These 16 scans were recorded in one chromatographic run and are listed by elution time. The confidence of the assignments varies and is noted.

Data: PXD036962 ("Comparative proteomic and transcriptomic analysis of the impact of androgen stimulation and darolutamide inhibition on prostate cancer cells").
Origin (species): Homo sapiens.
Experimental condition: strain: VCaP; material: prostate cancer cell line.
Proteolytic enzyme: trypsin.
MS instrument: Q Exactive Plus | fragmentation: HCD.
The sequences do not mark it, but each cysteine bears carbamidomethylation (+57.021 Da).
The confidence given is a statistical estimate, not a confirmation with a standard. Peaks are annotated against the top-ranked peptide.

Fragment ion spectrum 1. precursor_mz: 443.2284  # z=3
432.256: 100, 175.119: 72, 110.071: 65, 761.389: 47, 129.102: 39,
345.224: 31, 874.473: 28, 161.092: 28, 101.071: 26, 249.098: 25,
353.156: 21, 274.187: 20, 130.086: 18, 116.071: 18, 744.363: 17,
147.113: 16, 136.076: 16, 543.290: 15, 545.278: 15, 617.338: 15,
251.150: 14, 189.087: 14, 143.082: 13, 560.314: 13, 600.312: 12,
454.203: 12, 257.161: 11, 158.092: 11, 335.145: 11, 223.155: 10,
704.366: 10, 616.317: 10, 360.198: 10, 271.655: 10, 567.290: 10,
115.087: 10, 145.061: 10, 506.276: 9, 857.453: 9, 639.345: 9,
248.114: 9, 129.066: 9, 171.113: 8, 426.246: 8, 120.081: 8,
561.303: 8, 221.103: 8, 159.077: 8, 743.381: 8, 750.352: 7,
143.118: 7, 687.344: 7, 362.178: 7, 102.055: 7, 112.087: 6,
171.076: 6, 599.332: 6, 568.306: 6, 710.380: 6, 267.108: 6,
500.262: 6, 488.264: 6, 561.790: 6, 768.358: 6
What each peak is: 101.07 -> Q immonium, 110.07 -> H immonium, 112.09 -> R-NH3 immonium, 143.12 -> LG-CO internal, 145.06 -> GS internal, 158.09 -> y1-NH3, 159.08 -> SA internal, 161.09 -> a2, 171.08 -> b2-H2O, 171.11 -> LG internal, 175.12 -> y1, 189.09 -> b2, 223.16 -> HL-CO internal, 251.15 -> HL internal, 257.16 -> y2-NH3, 271.66 -> y5-H2O(2+), 274.19 -> y2, 335.15 -> SQH-H2O internal, 345.22 -> y3, 353.16 -> SQH internal, 432.26 -> y4, 454.20 -> b4, 543.29 -> y5-NH3, 560.31 -> y5, 561.79 -> y11-NH3(2+), 567.29 -> b5, 600.31 -> y6-NH3, 617.34 -> y6, 687.34 -> y7-NH3, 704.37 -> y7, 743.38 -> y8-H2O, 744.36 -> y8-NH3, 750.35 -> b8-H2O, 761.39 -> y8, 768.36 -> b8, 857.45 -> y9-NH3, 874.47 -> y9
Call: TSQHLGSGQSAVR
Certainty: very strong, 99%

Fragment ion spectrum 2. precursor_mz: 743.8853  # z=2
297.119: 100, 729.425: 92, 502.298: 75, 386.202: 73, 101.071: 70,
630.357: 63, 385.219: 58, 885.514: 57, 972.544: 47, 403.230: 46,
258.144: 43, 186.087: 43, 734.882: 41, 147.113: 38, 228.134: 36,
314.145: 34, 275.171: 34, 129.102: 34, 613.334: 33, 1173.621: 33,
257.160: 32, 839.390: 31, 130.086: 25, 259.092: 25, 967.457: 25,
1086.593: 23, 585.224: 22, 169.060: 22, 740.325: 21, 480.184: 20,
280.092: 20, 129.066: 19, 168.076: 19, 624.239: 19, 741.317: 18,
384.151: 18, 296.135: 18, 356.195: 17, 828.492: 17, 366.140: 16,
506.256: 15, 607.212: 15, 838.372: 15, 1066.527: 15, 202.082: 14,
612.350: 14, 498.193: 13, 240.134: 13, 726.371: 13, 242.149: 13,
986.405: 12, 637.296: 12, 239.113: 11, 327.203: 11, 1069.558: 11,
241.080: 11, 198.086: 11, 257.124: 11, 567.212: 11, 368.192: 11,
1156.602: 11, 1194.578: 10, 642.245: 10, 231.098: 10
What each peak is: 101.07 -> a1, 129.10 -> y1-H2O, 130.09 -> y1-NH3, 147.11 -> y1, 168.08 -> b2-H2O, 169.06 -> b2-NH3, 186.09 -> b2, 202.08 -> SN internal, 228.13 -> VQ internal, 257.12 -> QQ internal, 257.16 -> y2-H2O, 258.14 -> y2-NH3, 275.17 -> y2, 296.14 -> b3-H2O, 297.12 -> b3-NH3, 314.15 -> b3, 327.20 -> VVQ internal, 356.20 -> QVQ internal, 384.15 -> b4-NH3, 385.22 -> y3-H2O, 386.20 -> y3-NH3, 403.23 -> y3, 498.19 -> b5-NH3, 502.30 -> y4, 585.22 -> b6-NH3, 613.33 -> y5-NH3, 630.36 -> y5, 642.25 -> b7-NH3, 729.43 -> y6, 734.88 -> p-H2O(2+), 740.33 -> b8-H2O, 741.32 -> b8-NH3, 828.49 -> y7, 885.51 -> y8, 967.46 -> b10-H2O, 972.54 -> y9, 1066.53 -> b11-H2O, 1069.56 -> y10-NH3, 1086.59 -> y10, 1156.60 -> y11-NH3, 1173.62 -> y11, 1194.58 -> b12-H2O
Call: QGQSNSGVVQVQQK
Certainty: very strong, 99%

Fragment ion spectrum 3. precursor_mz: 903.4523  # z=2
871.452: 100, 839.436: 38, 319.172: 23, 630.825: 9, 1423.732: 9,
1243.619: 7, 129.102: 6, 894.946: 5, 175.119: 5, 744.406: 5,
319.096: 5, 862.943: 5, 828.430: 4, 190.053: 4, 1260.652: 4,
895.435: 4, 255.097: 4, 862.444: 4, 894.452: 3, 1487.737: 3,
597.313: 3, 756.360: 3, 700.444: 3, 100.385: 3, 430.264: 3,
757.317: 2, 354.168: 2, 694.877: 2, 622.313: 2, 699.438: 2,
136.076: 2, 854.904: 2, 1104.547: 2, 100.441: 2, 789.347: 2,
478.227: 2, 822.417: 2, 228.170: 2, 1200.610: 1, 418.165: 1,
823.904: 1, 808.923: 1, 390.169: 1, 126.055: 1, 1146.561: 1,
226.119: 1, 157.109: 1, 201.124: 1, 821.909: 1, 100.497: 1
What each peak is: 157.11 -> y1-H2O, 175.12 -> y1, 190.05 -> b1, 255.10 -> b2-CH4SO, 319.10 -> b2, 319.17 -> y3, 354.17 -> b3-CH4SO, 390.17 -> a3, 418.17 -> b3, 622.31 -> y12-NH3(2+), 630.83 -> y12(2+), 694.88 -> y13(2+), 744.41 -> y14(2+), 756.36 -> y7, 808.92 -> y15(2+), 871.45 -> p-CH4SO(2+), 894.45 -> b8, 894.95 -> p-NH3(2+), 895.44 -> y8-NH3, 1146.56 -> y11-NH3, 1243.62 -> y12-NH3, 1260.65 -> y12, 1423.73 -> b13-CH4SO, 1487.74 -> b13
Call: (ac)-M(ox)EVKPPPGRPQPDSGR
Certainty: very strong, 99%

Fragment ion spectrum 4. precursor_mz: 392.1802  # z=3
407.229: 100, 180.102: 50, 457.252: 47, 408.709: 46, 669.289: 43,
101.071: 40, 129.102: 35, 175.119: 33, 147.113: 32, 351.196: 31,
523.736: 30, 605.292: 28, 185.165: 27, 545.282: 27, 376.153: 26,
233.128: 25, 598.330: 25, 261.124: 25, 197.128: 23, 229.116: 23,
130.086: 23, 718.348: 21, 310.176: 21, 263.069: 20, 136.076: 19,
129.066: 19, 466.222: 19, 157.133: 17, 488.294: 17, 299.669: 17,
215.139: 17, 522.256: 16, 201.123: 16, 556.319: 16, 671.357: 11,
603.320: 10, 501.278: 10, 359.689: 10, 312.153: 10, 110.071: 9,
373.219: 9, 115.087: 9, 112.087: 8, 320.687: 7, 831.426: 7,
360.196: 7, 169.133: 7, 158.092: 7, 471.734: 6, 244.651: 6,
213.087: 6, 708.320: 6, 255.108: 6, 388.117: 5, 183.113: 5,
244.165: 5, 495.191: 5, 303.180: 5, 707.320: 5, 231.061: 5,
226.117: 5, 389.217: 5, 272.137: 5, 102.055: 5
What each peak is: 101.07 -> a2, 112.09 -> R-NH3 immonium, 129.07 -> b2, 158.09 -> y1-NH3, 175.12 -> y1, 351.20 -> y5(2+), 408.71 -> y6(2+), 466.22 -> y7(2+), 523.74 -> y8(2+), 545.28 -> y4
Call: GADDDRPSWR
Certainty: very strong, 99%

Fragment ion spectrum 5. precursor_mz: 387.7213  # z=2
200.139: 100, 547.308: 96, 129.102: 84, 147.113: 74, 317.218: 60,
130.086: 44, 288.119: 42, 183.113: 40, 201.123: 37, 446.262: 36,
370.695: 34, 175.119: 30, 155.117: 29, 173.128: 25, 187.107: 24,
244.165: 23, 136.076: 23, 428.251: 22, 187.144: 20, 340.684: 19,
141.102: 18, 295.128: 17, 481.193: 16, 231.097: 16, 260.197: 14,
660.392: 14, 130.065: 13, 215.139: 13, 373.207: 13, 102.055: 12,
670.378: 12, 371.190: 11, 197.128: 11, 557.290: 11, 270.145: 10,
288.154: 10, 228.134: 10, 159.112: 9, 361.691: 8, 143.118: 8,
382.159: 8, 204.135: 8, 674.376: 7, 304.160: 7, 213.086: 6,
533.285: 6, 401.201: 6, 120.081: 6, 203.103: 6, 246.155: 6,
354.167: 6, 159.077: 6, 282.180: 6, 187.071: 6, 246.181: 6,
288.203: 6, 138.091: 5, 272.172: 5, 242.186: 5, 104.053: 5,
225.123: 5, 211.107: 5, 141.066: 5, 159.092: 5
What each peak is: 102.06 -> E immonium, 129.10 -> y1-H2O, 130.09 -> y1-NH3, 147.11 -> y1, 200.14 -> a2, 211.11 -> b2-NH3, 228.13 -> b2, 242.19 -> y2-H2O, 260.20 -> y2, 288.12 -> TEG internal, 317.22 -> y3, 401.20 -> LTEG internal, 428.25 -> y4-H2O, 446.26 -> y4, 547.31 -> y5, 660.39 -> y6
Call: NLTEGLK
Certainty: moderate, 70%
Competing matches: NLTEGIK, very weak, 15%; NITEGLK, very weak, 15%
Mass alone cannot separate the I and L versions.

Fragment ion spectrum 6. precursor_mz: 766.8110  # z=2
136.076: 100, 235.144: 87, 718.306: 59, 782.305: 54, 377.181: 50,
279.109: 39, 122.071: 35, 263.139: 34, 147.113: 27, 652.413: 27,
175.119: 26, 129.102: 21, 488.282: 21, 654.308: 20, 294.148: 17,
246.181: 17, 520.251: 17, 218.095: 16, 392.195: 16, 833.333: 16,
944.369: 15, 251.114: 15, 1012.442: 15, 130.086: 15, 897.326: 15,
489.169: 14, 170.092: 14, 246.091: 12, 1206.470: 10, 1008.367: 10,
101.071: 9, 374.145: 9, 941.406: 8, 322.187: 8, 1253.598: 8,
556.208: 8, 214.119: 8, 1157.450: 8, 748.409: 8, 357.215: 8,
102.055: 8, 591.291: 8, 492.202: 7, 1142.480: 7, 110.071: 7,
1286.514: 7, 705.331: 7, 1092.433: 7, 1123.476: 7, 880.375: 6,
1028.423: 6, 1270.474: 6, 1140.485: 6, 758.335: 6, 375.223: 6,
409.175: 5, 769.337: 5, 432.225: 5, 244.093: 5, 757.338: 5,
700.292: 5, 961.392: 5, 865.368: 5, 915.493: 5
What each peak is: 101.07 -> Q immonium, 102.06 -> E immonium, 129.10 -> y1-H2O, 130.09 -> y1-NH3, 136.08 -> Y immonium, 147.11 -> y1, 214.12 -> VN internal, 218.10 -> NM-CO internal, 235.14 -> a2, 244.09 -> QD internal, 246.09 -> NM internal, 263.14 -> b2, 294.15 -> y2, 377.18 -> b3, 409.18 -> y3, 556.21 -> y4, 718.31 -> y6-CH4SO, 782.31 -> y6, 833.33 -> y7-CH4SO, 897.33 -> y7, 961.39 -> y8-CH4SO, 1008.37 -> y8-NH3, 1092.43 -> y9-CH4SO, 1206.47 -> y10-CH4SO, 1270.47 -> y10
Call: YVNMQDPEM(ox)DM(ox)K
Certainty: very strong, 99%

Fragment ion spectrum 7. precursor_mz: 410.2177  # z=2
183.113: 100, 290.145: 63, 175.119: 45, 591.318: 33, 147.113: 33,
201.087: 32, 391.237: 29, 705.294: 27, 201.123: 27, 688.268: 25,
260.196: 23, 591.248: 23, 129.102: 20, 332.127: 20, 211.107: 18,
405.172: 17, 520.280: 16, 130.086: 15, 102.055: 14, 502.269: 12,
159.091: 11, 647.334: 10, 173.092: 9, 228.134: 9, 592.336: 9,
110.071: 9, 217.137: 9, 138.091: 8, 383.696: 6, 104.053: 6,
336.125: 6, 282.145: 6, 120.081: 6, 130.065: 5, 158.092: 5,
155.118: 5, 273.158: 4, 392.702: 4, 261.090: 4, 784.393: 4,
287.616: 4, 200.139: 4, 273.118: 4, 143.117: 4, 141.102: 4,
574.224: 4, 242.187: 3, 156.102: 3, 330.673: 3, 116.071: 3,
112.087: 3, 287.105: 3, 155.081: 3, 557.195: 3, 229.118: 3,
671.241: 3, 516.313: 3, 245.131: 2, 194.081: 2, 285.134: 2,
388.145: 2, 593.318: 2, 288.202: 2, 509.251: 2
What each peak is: 102.06 -> a1, 104.05 -> M immonium, 129.10 -> y1-H2O, 130.09 -> y1-NH3, 147.11 -> y1, 201.12 -> a2, 211.11 -> b2-H2O, 229.12 -> b2, 242.19 -> y2-H2O, 260.20 -> y2, 282.15 -> b3-H2O, 332.13 -> AEM internal, 391.24 -> y3, 502.27 -> y4-H2O, 520.28 -> y4, 591.32 -> y5
Call: EVAEMLK
Certainty: very strong, 99%

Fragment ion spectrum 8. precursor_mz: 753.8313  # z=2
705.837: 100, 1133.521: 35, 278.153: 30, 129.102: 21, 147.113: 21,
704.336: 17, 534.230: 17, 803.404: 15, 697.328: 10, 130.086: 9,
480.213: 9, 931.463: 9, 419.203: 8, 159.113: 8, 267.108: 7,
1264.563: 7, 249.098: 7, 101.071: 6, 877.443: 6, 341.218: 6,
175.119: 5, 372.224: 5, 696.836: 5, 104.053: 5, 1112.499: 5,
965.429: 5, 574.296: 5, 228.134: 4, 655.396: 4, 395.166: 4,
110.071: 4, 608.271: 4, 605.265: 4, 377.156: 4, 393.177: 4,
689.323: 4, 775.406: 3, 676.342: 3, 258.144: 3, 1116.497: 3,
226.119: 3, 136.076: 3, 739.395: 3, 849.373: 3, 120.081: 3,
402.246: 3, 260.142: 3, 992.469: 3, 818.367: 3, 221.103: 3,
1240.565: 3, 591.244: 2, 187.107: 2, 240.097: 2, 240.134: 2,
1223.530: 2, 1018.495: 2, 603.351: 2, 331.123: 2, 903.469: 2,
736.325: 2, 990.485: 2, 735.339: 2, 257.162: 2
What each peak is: 101.07 -> Q immonium, 110.07 -> H immonium, 120.08 -> F immonium, 175.12 -> y1, 249.10 -> b2-H2O, 267.11 -> b2, 377.16 -> b3-H2O, 395.17 -> b3, 402.25 -> y3, 574.30 -> y5, 689.32 -> y6, 818.37 -> y7, 965.43 -> y8, 1112.50 -> y9, 1223.53 -> y10-NH3, 1240.57 -> y10
Call: EHQFFEDGDVQR
Certainty: strong, 90%

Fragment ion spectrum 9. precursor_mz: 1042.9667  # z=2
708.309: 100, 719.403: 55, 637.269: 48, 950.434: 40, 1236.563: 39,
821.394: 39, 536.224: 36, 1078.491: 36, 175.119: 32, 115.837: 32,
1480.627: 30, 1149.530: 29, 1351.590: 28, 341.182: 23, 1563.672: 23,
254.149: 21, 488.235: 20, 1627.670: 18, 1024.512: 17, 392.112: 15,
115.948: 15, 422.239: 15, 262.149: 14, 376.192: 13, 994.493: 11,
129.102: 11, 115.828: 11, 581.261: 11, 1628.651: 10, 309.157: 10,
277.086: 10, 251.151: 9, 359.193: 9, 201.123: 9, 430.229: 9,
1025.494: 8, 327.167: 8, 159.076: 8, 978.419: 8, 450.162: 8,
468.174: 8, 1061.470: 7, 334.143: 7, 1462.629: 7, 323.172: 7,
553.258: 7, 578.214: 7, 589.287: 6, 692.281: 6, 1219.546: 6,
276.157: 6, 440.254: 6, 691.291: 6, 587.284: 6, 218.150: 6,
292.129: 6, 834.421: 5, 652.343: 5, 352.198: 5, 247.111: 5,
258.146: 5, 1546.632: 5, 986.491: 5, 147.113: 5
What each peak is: 159.08 -> b2, 175.12 -> y1, 201.12 -> LS internal, 247.11 -> VM(ox) internal, 254.15 -> b3-H2O, 262.15 -> y2, 277.09 -> M(ox)E internal, 334.14 -> SVM(ox) internal, 341.18 -> b4-H2O, 359.19 -> b4, 376.19 -> y3, 392.11 -> M(ox)ED internal, 440.25 -> b5-H2O, 536.22 -> y4, 587.28 -> b6-H2O, 637.27 -> y5, 708.31 -> y6, 821.39 -> y7, 950.43 -> y8, 1061.47 -> y9-NH3, 1078.49 -> y9, 1149.53 -> y10, 1219.55 -> y11-NH3, 1236.56 -> y11, 1351.59 -> y12, 1462.63 -> y13-H2O, 1480.63 -> y13, 1563.67 -> y14-CH4SO, 1627.67 -> y14
Call: GTLSVM(ox)EDSAQEIATCNSR
Certainty: very strong, 99%

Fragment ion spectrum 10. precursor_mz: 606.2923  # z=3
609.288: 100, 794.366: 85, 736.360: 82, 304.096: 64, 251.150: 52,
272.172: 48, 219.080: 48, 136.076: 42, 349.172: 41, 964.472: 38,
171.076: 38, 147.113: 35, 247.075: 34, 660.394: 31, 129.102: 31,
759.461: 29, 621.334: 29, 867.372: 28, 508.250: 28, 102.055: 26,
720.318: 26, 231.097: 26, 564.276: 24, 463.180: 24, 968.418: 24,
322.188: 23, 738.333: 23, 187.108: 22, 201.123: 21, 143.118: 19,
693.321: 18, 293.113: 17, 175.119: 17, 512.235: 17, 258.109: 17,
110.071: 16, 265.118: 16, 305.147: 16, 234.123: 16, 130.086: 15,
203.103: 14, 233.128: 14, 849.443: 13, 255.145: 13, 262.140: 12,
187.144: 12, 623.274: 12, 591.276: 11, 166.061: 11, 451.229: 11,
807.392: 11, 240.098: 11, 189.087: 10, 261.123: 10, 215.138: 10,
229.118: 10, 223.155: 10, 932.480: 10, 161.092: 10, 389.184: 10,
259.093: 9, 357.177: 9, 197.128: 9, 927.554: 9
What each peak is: 102.06 -> E immonium, 110.07 -> H immonium, 129.10 -> y1-H2O, 130.09 -> y1-NH3, 136.08 -> Y immonium, 147.11 -> y1, 187.14 -> LT-CO internal, 197.13 -> LT-H2O internal, 201.12 -> ID-CO internal, 203.10 -> TE-CO internal, 215.14 -> LT internal, 223.16 -> a2, 229.12 -> ID internal, 231.10 -> TE internal, 233.13 -> PY-CO internal, 240.10 -> AEG-H2O internal, 251.15 -> b2, 258.11 -> AEG internal, 259.09 -> EE internal, 261.12 -> PY internal, 262.14 -> y2, 305.15 -> y5(2+), 322.19 -> b3, 349.17 -> y3, 451.23 -> b4, 463.18 -> PYSD internal, 508.25 -> b5, 512.24 -> y4, 591.28 -> y5-H2O, 609.29 -> y5, 621.33 -> b6, 720.32 -> y6-H2O, 736.36 -> b7, 738.33 -> y6, 849.44 -> b8, 867.37 -> y7, 932.48 -> b9-H2O, 968.42 -> y8
Call: LHAEGIDLTEEPYSDK
Certainty: very strong, 99%
Likely co-fragmented peptide: DMGITEYEPR (2+, m/z 605.77): 175.12 -> y1, 247.08 -> b2, 272.17 -> y2, 304.10 -> b3, 564.28 -> y4, 693.32 -> y5, 794.37 -> y6, 964.47 -> y8

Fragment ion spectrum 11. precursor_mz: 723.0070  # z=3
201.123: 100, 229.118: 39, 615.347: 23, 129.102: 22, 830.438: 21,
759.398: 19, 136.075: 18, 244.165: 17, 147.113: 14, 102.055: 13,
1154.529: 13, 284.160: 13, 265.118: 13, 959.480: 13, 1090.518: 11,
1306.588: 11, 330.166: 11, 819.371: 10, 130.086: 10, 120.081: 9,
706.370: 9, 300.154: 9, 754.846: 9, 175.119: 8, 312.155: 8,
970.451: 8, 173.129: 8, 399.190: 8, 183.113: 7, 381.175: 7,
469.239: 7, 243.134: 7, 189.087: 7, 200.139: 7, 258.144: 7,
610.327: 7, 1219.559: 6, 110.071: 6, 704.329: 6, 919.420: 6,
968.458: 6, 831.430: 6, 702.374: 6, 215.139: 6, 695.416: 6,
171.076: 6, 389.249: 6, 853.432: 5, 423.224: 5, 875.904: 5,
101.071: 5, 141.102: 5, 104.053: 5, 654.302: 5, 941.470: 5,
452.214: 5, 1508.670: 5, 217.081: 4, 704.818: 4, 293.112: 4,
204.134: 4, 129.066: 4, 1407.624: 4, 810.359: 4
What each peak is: 101.07 -> AG-CO internal, 102.06 -> E immonium, 104.05 -> M immonium, 129.07 -> AG internal, 129.10 -> y1-H2O, 130.09 -> y1-NH3, 147.11 -> y1, 171.08 -> TS-H2O internal, 189.09 -> TS internal, 201.12 -> a2, 215.14 -> LT internal, 217.08 -> SE internal, 229.12 -> b2, 243.13 -> LE internal, 312.16 -> b3-H2O, 330.17 -> b3, 389.25 -> y3, 399.19 -> b4-H2O, 469.24 -> PENK internal, 615.35 -> y5, 702.37 -> y6, 704.33 -> y13(2+), 754.85 -> y14(2+), 759.40 -> y7, 810.36 -> y15-H2O(2+), 819.37 -> y15(2+), 830.44 -> y8, 875.90 -> y16(2+), 919.42 -> y17(2+), 941.47 -> y9-H2O, 959.48 -> y9, 1090.52 -> y10, 1219.56 -> y11, 1306.59 -> y12, 1407.62 -> y13, 1508.67 -> y14
Call: DLTSLETTSEMEAGSPENKK
Certainty: very strong, 99%

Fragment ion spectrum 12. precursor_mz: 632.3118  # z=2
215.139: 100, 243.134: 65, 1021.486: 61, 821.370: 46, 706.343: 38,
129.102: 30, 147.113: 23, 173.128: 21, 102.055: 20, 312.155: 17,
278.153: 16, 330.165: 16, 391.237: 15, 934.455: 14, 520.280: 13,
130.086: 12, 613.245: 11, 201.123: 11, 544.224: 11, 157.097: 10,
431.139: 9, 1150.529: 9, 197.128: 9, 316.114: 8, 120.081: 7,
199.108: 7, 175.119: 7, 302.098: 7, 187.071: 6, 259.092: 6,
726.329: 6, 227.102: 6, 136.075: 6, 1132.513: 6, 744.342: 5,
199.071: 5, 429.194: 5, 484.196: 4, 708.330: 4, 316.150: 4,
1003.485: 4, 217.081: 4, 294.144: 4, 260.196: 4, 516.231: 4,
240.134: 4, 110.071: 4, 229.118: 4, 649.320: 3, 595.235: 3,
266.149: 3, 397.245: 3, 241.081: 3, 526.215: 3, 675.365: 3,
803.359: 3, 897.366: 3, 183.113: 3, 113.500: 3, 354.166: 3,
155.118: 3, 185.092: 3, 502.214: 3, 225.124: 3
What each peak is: 102.06 -> E immonium, 129.10 -> y1-H2O, 130.09 -> y1-NH3, 147.11 -> y1, 173.13 -> SL-CO internal, 183.11 -> SL-H2O internal, 187.07 -> GE internal, 199.07 -> ES-H2O internal, 201.12 -> SL internal, 215.14 -> a2, 217.08 -> ES internal, 225.12 -> b2-H2O, 229.12 -> LD internal, 241.08 -> EE-H2O internal, 243.13 -> b2, 259.09 -> EE internal, 278.15 -> y2, 302.10 -> DGE internal, 312.16 -> b3-H2O, 316.11 -> GEE internal, 316.15 -> SLD internal, 330.17 -> b3, 391.24 -> y3, 431.14 -> DGEE internal, 520.28 -> y4, 649.32 -> y5, 706.34 -> y6, 726.33 -> b7-H2O, 744.34 -> b7, 803.36 -> y7-H2O, 821.37 -> y7, 934.46 -> y8, 1021.49 -> y9, 1132.51 -> y10-H2O, 1150.53 -> y10
Call: LESLDGEELMK
Certainty: very strong, 99%

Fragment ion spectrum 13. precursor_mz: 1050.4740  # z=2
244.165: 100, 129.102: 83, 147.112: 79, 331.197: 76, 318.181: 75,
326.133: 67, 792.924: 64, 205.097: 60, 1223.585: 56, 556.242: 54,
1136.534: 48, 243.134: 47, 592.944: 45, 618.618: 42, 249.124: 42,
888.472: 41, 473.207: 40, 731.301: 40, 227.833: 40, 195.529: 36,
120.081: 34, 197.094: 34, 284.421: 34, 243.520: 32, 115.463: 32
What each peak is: 120.08 -> F immonium, 129.10 -> y1-H2O, 147.11 -> y1, 205.10 -> b2, 243.13 -> LE internal, 244.17 -> y2, 318.18 -> b3, 331.20 -> y3, 888.47 -> y8, 1223.59 -> y11
Call: FGLEGDEESTM(ox)LEESVSPK
Certainty: strong, 90%

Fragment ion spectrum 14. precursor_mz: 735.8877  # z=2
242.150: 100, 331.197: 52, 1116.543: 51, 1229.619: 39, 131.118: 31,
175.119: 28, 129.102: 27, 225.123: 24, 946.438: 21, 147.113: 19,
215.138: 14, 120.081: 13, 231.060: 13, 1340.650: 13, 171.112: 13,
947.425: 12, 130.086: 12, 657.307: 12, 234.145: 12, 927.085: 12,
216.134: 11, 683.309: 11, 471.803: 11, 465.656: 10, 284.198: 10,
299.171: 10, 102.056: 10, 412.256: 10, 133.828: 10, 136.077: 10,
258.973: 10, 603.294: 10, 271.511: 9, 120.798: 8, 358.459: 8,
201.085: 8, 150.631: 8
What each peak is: 102.06 -> E immonium, 129.10 -> y1-H2O, 130.09 -> y1-NH3, 147.11 -> y1, 171.11 -> LG internal, 216.13 -> y2-H2O, 225.12 -> b2-NH3, 234.15 -> y2, 242.15 -> b2, 284.20 -> LGI internal, 299.17 -> QLG internal, 331.20 -> y3, 412.26 -> b4, 946.44 -> y8, 1116.54 -> y10, 1229.62 -> y11, 1340.65 -> y12-NH3
Call: LQLGIEEDLEPSK
Certainty: very strong, 99%

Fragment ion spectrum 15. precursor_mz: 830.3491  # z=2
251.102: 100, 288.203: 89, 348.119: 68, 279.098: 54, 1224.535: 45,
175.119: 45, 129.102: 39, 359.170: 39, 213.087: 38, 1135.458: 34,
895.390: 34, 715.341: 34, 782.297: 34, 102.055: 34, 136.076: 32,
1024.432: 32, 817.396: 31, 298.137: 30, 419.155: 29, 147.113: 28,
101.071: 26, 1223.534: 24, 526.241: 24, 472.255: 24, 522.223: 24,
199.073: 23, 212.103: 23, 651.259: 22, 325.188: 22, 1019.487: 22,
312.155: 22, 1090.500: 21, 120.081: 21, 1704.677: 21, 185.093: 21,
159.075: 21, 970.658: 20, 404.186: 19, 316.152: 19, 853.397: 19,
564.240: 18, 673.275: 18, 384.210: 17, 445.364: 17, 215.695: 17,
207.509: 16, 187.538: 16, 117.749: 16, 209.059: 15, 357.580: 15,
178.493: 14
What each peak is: 101.07 -> Q immonium, 102.06 -> E immonium, 129.10 -> y1-H2O, 136.08 -> Y immonium, 147.11 -> y1, 251.10 -> a2, 279.10 -> b2, 348.12 -> b3-H2O, 419.16 -> b4-H2O, 522.22 -> y4, 651.26 -> y5, 895.39 -> y7, 1024.43 -> y8, 1135.46 -> y9-NH3, 1223.53 -> y10
Call: DYSAAQELMEDEMK
Certainty: very strong, 99%

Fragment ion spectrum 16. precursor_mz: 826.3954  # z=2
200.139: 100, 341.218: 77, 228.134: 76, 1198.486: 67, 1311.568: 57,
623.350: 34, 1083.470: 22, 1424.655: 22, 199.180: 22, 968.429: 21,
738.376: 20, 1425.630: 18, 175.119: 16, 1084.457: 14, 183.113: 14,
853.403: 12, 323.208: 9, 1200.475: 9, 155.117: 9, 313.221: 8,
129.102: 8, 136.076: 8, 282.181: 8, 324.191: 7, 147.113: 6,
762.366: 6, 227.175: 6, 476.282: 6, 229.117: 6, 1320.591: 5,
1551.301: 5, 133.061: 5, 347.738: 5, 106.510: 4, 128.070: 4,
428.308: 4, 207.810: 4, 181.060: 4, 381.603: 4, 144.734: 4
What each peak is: 175.12 -> y1, 199.18 -> LL-CO internal, 200.14 -> a2, 227.18 -> LL internal, 228.13 -> b2, 229.12 -> ID internal, 313.22 -> a3, 323.21 -> b3-H2O, 324.19 -> b3-NH3, 341.22 -> b3, 476.28 -> y4, 623.35 -> y5, 738.38 -> y6, 853.40 -> y7, 968.43 -> y8, 1198.49 -> y10, 1311.57 -> y11, 1424.66 -> y12
Call: NLLIDDDDDFSTIR
Certainty: very strong, 99%